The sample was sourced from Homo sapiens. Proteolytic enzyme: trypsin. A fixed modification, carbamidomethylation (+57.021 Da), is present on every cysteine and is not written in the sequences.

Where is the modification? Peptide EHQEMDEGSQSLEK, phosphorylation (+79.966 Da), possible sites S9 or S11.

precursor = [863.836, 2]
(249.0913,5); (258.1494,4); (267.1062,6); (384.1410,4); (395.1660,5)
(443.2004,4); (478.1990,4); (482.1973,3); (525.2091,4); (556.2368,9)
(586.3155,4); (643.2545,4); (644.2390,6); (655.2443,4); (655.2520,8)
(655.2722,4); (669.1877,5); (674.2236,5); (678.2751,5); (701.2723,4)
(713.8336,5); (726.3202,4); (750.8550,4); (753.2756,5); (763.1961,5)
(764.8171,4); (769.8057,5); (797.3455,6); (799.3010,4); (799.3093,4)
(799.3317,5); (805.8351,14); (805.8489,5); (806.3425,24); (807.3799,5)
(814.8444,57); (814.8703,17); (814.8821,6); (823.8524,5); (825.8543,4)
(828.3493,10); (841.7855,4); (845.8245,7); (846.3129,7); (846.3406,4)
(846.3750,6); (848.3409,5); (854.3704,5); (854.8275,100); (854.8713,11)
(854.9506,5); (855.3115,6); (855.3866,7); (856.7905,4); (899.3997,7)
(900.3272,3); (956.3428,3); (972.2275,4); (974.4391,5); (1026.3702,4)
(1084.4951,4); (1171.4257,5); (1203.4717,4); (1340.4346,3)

S11 bears the modification, and the peptide is EHQEMDEGSQS[Phospho]LEK. Putting the modification on S11 matches y4 at 556.2368 and b10 at 1171.4257; putting it on S9 does not.

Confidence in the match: confident
Interpreted peaks: 258.1494 (y2-H2O), 267.1062 (b2), 395.1660 (b3), 556.2368 (y4), 586.3155 (y5-H3PO4), 655.2520 (b5), 799.3093 (y13++), 814.8444 (precursor-H3PO4++), 828.3493 (y7), 854.8275 (precursor-H2O++), 855.3115 (precursor-NH3++), 956.3428 (b8), 974.4391 (y9-H3PO4), 1171.4257 (b10), 1203.4717 (y10)